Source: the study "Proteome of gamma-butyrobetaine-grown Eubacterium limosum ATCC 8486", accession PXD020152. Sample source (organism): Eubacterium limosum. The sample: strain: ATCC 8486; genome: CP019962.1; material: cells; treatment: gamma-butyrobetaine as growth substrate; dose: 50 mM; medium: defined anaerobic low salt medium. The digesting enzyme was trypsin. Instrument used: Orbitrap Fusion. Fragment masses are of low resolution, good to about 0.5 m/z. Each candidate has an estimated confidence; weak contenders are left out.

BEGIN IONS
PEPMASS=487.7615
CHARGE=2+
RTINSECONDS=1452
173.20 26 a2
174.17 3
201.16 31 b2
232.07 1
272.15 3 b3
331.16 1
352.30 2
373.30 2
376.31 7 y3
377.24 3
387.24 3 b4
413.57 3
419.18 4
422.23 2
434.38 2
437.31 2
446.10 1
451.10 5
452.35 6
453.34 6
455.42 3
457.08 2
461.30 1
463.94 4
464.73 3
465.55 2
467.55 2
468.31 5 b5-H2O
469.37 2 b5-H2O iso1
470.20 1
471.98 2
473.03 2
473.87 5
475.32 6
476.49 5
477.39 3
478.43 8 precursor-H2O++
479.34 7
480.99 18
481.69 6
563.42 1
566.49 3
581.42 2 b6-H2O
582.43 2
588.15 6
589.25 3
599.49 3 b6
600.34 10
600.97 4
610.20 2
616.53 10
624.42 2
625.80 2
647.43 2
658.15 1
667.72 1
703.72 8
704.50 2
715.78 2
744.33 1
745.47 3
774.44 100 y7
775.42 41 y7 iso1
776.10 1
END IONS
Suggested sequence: TVADVLNDK
How sure: firm, 99%
Also possible: n/a
Mods: none | Elemental formula: C41H71N11O16 | Bonds covered: 4 of 8 | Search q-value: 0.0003 | Neutral mass: 973.508 Da